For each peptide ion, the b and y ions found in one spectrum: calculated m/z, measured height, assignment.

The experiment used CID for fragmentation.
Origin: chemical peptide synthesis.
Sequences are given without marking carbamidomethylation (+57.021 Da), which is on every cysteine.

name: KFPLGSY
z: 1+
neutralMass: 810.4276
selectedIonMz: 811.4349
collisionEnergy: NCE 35
x: [326.135,373.223,439.219,486.307,536.271,543.329,630.361,683.340]
I: [2,1,2,3,100,5,11,41]
label: ["y3","b3","y4","b4","y5","b5","b6","y6"]

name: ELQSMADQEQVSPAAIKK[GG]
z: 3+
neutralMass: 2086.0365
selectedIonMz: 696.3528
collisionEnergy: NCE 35
x: [243.134,261.156,371.193,389.251,414.751,458.225,464.285,502.335,528.314,573.372,589.265,592.835,644.409,656.865,660.302,714.378,741.462,749.897,815.417,828.494,858.933,903.388,913.951,922.962,927.562,979.504,1055.621,1160.489,1259.557]
I: [3,1,10,6,12,2,4,4,3,4,6,4,3,7,4,38,18,98,19,12,100,1,3,75,2,6,1,1,1]
label: ["b2","y1","b3","y2","y7^2+","b4","y8^2+","y3","y9^2+","y4","b5","y10^2+","y5","y11^2+","b6","y12^2+","y6","y13^2+","y14^2+","y7","y15^2+","b8","b17^2+","y16^2+","y8","y17^2+","y9","b10","b11"]

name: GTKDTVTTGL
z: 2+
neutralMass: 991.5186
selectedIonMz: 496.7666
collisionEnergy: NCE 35
x: [159.076,189.123,287.171,290.171,352.185,391.219,402.198,402.709,417.732,431.219,468.256,490.287,503.246,591.335,602.314,703.362,706.362,804.410,834.457,861.431]
I: [10,39,3,42,3,92,8,8,10,64,8,17,3,3,100,66,8,61,5,27]
label: ["b2","y2","b3","y3","b7^2+","y4","b4","b8^2+","y8^2+","b9^2+","y9^2+","y5","b5","y6","b6","b7","y7","b8","y8","b9"]

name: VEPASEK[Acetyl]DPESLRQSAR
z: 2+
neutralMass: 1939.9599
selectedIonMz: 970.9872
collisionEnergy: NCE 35
x: [461.247,484.240,522.283,613.283,664.849,729.371,730.432,783.388,817.464,848.413,856.932,898.415,995.468,1043.559,1124.511,1480.728,1766.856]
I: [2,1,21,3,2,2,1,4,7,5,38,29,1,100,2,2,3]
label: ["y4","b5","y9^2+","b6","y11^2+","y12^2+","y6","b7","y7","b15^2+","y15^2+","b8","b9","y9","b10","b13","b16"]

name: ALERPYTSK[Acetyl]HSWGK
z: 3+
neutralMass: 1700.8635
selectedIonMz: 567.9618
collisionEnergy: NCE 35
x: [185.128,204.134,235.640,284.166,307.656,314.171,365.698,390.214,392.709,416.222,436.225,459.738,470.272,477.246,486.749,544.790,613.320,614.305,616.807,656.836,694.857,730.388,749.875,759.378,778.386,784.410,815.920,831.436,871.442,918.468,972.490,1088.573]
I: [4,3,1,3,8,1,3,9,8,5,9,3,8,22,26,13,12,32,7,12,18,16,7,100,22,7,11,9,11,6,2,9]
label: ["b2","y2","b4^2+","b5^2+","y5^2+","b3","b6^2+","y3","y6^2+","b7^2+","y7^2+","b8^2+","b4","y4","y8^2+","b9^2+","b10^2+","y5","y10^2+","b11^2+","y11^2+","b6","b12^2+","y12^2+","b13^2+","y6","y13^2+","b7","y7","b8","y8","b9"]

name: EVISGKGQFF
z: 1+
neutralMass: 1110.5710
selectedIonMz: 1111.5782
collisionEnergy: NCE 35
x: [342.202,429.234,441.213,486.256,498.235,614.351,626.330,671.372,683.351,770.383,799.431,883.467,946.499,982.536]
I: [1,5,5,6,1,16,20,20,41,75,61,45,100,11]
label: ["b3","b4","y3","b5","y4","b6","y5","b7","y6","y7","b8","y8","b9","y9"]

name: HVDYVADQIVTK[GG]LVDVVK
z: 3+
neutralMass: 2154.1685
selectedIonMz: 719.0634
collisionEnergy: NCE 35
x: [237.135,246.181,307.650,343.169,345.250,352.162,400.682,457.787,460.277,464.712,508.311,515.225,521.254,557.845,559.345,570.788,614.293,621.312,672.429,678.417,685.330,735.930,742.381,771.448,798.923,800.357,820.983,848.457,902.514,905.970,914.567,928.416,955.505,960.028,1005.039,1009.562,1015.615,1041.500,1114.683,1140.568,1227.767,1241.616,1355.826,1470.853]
I: [12,10,3,8,25,5,11,15,70,9,72,14,25,42,55,14,61,18,67,22,39,6,8,21,5,39,14,17,23,41,48,96,31,92,26,8,100,76,59,54,9,11,2,1]
label: ["b2","y2","b5^2+","b6^2+","y3","b3","b7^2+","y7^2+","y4","b8^2+","y8^2+","b4","b9^2+","y9^2+","y5","b10^2+","b5","b11^2+","y6","y11^2+","b6","y12^2+","b12^2+","y13^2+","b13^2+","b7","y14^2+","b14^2+","y15^2+","b15^2+","y7","b8","b16^2+","y16^2+","b17^2+","y17^2+","y8","b9","y9","b10","y10","b11","y11","y12"]

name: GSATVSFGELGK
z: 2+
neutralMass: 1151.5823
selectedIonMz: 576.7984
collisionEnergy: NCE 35
x: [204.134,317.146,416.214,446.261,469.253,503.246,504.772,650.314,707.336,737.383,836.378,937.499,949.463,1006.484,1008.536]
I: [6,16,20,7,2,29,15,28,2,100,33,13,9,2,4]
label: ["y2","b4","b5","y4","y9^2+","b6","y10^2+","b7","b8","y7","b9","y9","b10","b11","y10"]

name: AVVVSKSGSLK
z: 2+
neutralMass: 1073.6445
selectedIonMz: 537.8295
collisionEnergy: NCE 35
x: [171.113,270.181,353.708,369.250,403.243,404.250,452.777,456.282,491.282,502.311,584.377,619.377,671.409,706.409,728.430,805.478,815.462,904.546,928.546]
I: [13,21,5,5,17,3,100,4,15,9,1,13,3,55,2,41,2,23,4]
label: ["b2","b3","y7^2+","b4","y8^2+","y4","y9^2+","b5","y5","y10^2+","b6","y6","b7","y7","b8","y8","b9","y9","b10"]